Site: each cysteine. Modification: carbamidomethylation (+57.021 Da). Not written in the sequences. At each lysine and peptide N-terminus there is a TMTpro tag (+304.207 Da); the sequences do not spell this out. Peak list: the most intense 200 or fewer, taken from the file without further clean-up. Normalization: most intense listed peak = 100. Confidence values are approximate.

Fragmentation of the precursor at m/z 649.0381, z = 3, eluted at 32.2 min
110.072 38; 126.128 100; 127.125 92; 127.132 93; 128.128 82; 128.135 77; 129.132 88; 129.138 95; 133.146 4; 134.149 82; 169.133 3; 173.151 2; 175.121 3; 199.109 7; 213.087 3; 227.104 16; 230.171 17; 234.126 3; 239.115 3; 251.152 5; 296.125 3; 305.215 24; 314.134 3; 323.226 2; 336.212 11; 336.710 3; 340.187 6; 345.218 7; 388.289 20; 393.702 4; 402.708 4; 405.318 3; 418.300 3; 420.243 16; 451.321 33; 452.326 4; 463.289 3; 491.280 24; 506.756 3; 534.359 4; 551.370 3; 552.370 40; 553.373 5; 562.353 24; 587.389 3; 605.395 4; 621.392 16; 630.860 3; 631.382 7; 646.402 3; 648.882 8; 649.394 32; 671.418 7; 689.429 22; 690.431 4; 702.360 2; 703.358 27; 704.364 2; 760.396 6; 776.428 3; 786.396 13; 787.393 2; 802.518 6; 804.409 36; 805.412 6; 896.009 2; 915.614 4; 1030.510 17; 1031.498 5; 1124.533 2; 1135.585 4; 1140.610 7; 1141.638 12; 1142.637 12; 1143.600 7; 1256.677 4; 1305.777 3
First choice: DAPDTPELLHTK
How sure: 0.99
Modifications: only the fixed ones
Molecular formula: C74[13C]14H143N17[15N]4O27
Theoretical neutral mass: 1944.0813 Da
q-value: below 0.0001
Taxon: Mus musculus
Neutral mass: 1944.092 Da
Order taken from the database: P3-D4, P6-E7
Annotated peaks: 110.072 H immonium, 126.128 tag reporter, 127.125 tag reporter, 127.132 tag reporter, 128.128 tag reporter, 128.135 tag reporter, 129.132 tag reporter, 129.138 tag reporter, 133.146 tag reporter, 134.149 tag reporter, 199.109 internal TP, 213.087 internal PD, 227.104 internal PE, 239.115 internal HT, 251.152 internal LH, 296.125 internal PDT-H2O, 305.215 tag ion, 314.134 internal PDT, 336.212 y3-H2O²⁺, 340.187 internal PEL, 345.218 y3²⁺, 420.243 b1, 451.321 y1, 452.326 y1 13C, 463.289 a2, 491.280 b2, 534.359 y2-H2O, 552.370 y2, 553.373 y2 13C, 671.418 y3-H2O, 689.429 y3, 690.431 y3 13C, 703.358 b4, 704.364 b4 13C, 786.396 b5-H2O, 787.393 b5-H2O 13C, 802.518 y4, 804.409 b5, 805.412 b5 13C, 1030.510 b7, 1256.677 b9

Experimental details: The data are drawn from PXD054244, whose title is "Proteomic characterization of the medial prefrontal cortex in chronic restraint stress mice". Taxonomy: Mus musculus. The sample: material: medial prefrontal cortex. Enzyme: trypsin. Instrument = Orbitrap Fusion Lumos.